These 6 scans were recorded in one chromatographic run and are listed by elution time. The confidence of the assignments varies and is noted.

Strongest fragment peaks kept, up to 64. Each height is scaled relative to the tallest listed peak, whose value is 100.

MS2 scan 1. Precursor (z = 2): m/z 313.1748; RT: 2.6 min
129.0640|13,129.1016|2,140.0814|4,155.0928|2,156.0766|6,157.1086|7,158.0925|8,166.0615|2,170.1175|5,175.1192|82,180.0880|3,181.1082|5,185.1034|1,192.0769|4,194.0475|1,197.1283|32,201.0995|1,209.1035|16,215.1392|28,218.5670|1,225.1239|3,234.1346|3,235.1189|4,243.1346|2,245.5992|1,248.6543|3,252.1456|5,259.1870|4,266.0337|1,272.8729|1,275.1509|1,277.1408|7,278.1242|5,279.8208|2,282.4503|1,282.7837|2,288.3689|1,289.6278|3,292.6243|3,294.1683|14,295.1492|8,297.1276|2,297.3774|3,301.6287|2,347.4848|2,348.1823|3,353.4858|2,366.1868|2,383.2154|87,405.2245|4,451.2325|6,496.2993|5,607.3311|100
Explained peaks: no ion series assigned
Interpretation: no peptide assigned

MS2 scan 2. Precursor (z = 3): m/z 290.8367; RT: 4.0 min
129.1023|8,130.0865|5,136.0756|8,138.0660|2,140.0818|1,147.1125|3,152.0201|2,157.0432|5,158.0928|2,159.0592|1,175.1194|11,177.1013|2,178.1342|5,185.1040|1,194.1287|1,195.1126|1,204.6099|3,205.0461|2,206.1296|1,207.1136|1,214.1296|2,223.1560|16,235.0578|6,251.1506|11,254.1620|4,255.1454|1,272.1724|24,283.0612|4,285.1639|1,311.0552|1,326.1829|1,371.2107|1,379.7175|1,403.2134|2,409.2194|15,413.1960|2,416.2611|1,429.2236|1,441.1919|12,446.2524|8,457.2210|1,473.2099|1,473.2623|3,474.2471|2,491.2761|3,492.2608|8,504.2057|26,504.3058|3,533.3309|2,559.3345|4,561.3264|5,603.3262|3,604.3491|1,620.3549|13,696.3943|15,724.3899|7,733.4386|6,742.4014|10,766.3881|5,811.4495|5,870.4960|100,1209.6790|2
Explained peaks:
870.4960 precursor
223.1560 a2
696.3943 a6
620.3549 y5
251.1506 b2
129.1023 y1-H2O
136.0756 Imm-Y
724.3899 b6
733.4386 y6
130.0865 y1-NH3
561.3264 b5
504.3058 b4
147.1125 y1
603.3262 y5-NH3
474.2471 int. PRGY
533.3309 a5
285.1639 precursor-NH3+++
Interpretation: HLPRGYK
Chance of being right: 85%
Formula: C40H63N13O9
Explained intensity: 52%
Bonds covered: 5 of 6
Protein: Alpha-2-HS-glycoprotein (AHSG, P12763)
Residues: 51-57

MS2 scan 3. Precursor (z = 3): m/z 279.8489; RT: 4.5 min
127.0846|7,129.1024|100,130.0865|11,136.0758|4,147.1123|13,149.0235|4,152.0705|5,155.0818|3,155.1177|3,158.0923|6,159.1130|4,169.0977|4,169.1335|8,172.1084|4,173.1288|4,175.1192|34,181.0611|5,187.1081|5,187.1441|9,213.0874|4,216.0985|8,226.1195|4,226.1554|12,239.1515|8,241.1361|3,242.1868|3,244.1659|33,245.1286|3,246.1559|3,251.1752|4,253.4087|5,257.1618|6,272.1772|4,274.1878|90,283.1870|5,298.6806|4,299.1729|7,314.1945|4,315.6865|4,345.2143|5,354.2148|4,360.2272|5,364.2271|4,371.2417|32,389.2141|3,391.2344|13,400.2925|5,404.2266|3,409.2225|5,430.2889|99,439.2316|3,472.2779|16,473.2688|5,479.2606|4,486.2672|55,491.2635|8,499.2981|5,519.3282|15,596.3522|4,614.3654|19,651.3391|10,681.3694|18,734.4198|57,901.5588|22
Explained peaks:
274.1878 y2
175.1192 y1
371.2417 y3
158.0923 y1-NH3
257.1618 y2-NH3
499.2981 y5
596.3522 y6
354.2148 y3-NH3
226.1195 int. PGA
298.6806 y6++
242.1868 b2
Interpretation: LKPGAPVR
Chance of being right: 80%

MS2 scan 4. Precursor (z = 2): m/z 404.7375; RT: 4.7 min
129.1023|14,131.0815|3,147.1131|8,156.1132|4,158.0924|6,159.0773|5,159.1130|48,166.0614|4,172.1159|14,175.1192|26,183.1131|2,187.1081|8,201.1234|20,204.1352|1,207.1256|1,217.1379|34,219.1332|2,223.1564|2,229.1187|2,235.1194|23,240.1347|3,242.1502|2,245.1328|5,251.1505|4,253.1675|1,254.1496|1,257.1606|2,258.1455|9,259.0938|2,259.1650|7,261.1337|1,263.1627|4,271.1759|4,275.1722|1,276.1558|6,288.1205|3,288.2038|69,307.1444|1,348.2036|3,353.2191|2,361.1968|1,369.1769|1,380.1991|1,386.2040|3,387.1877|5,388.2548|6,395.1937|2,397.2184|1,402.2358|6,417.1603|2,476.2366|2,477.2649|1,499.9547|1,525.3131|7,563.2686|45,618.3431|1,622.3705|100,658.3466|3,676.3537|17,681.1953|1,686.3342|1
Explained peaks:
622.3705 y5
159.1130 a2
129.1023 y1-H2O
258.1455 y2-NH3
187.1081 b2
147.1131 y1
525.3131 y4
388.2548 y3
263.1627 y4++
348.2036 int. PHL
257.1606 y2-H2O
275.1722 y2
Interpretation: SVPHLQK
Chance of being right: 75%

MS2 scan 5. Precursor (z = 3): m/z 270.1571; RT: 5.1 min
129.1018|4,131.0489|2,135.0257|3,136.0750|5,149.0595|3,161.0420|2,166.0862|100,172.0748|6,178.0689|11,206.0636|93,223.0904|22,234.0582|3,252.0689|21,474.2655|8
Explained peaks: no ion series assigned
Interpretation: no peptide assigned

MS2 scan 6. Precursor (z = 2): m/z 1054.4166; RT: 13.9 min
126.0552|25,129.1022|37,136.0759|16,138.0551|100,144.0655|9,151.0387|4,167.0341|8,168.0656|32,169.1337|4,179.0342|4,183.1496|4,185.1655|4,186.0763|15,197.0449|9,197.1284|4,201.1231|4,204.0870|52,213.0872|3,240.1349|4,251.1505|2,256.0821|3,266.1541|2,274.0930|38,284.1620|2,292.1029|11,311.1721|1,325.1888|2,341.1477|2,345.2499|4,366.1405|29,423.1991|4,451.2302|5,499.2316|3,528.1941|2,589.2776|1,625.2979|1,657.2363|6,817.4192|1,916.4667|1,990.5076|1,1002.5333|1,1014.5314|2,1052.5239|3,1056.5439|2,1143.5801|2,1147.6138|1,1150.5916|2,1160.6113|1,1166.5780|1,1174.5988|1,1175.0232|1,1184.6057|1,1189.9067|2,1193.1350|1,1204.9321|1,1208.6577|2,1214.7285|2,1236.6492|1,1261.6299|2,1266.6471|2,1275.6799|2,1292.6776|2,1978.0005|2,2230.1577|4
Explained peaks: no ion series assigned
Interpretation: no reliable match

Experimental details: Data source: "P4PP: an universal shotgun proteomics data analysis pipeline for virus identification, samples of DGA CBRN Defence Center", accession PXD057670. Sample details: strain: Vero; material: cell culture supernatant; extract: SP3 bead-based trypsin digest. Digestion of the proteins employed trypsin. The data come from Q Exactive.